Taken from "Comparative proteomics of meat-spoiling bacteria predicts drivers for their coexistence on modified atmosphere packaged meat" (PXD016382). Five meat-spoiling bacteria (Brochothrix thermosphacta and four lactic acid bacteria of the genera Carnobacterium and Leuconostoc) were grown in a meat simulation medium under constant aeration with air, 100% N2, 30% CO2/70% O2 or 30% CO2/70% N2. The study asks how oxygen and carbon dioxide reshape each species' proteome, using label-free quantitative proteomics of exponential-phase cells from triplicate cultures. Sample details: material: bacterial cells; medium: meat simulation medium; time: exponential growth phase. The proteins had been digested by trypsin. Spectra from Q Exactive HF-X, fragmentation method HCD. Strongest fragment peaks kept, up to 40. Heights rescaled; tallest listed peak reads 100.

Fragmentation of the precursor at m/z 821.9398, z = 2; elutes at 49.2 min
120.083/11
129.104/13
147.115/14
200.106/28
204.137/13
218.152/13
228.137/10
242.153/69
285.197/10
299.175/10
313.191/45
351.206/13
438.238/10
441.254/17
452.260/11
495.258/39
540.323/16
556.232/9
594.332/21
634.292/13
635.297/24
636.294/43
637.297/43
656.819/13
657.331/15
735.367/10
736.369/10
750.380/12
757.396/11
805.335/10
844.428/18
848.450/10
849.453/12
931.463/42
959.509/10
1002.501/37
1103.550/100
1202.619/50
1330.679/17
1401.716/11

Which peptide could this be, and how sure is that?
GAIAQVTASSYVGSFGK - very strong

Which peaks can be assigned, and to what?
immonium F	120.083
y1-H2O	129.104
y1	147.115
internal AQ	200.106
y2	204.137
internal QV	228.137
b3	242.153
a4	285.197
internal AQV	299.175
b4	313.191
y3	351.206
y4	438.238
b5	441.254
y5	495.258
b6	540.323
y6	594.332
y13-NH3(2+)	657.331
y7	757.396
y8	844.428
y9	931.463
y10	1002.501
y11	1103.550
y12	1202.619
y13	1330.679
y14	1401.716